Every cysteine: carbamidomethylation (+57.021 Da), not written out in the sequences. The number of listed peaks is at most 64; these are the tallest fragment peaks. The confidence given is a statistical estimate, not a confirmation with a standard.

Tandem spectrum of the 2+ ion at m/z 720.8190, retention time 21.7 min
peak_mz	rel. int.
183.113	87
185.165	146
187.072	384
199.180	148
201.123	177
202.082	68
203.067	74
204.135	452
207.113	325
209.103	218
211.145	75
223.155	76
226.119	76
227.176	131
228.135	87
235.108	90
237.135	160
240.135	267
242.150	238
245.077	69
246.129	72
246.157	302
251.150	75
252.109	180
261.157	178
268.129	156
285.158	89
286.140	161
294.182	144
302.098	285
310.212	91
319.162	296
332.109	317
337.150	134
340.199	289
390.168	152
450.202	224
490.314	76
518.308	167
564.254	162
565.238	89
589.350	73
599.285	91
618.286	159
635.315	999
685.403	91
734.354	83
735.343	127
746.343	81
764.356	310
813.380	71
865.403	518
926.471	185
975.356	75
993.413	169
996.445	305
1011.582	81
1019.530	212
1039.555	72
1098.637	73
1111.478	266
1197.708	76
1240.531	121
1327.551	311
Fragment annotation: 246.16 = y2 +AR | 635.32 = y5 +PYE | 764.36 = y6 +E | 865.40 = y7 +T | 996.45 = y8 +M | 1111.48 = y9 +D | 1240.53 = y10 +E | 1327.55 = y11 +S | 201.12 = b2 +IS | 618.29 = y5-NH3 | 746.34 = y6-H2O | 183.11 = b2-H2O | 332.11 = internal-SED | 390.17 = internal-EPY
Best candidate: ISEDMTEPYEAR
Certainty: very strong, 99%
Formula: C60H93N15O24S; Error: -0.3 ppm; Cleavages seen: 8 of 11; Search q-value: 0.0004; Precursor neutral mass: 1439.623 Da; Termini: one end was not made by the enzyme; Residues the ladder does not order: P8-E10, A11-R12

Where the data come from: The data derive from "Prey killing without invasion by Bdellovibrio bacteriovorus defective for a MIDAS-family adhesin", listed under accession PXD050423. Proteomics of empty E. coli prey bdelloplasts left after predation by a Bdellovibrio bacteriovorus mutant lacking the MIDAS adhesin gene bd0875. The aim was to show that predator proteins secreted during failed invasion remain in the dead prey. A single enriched sample was analysed. Conditions of this sample: organism: Escherichia coli prey with Bdellovibrio bacteriovorus predator; strain: B. bacteriovorus HD100 Δbd0875 on E. coli S17-1; material: empty bdelloplasts enriched by Percoll gradient; genotype: predator deletion of bd0875 (MIDAS adhesin). Protease: trypsin. Spectra were recorded on Q Exactive using HCD fragmentation.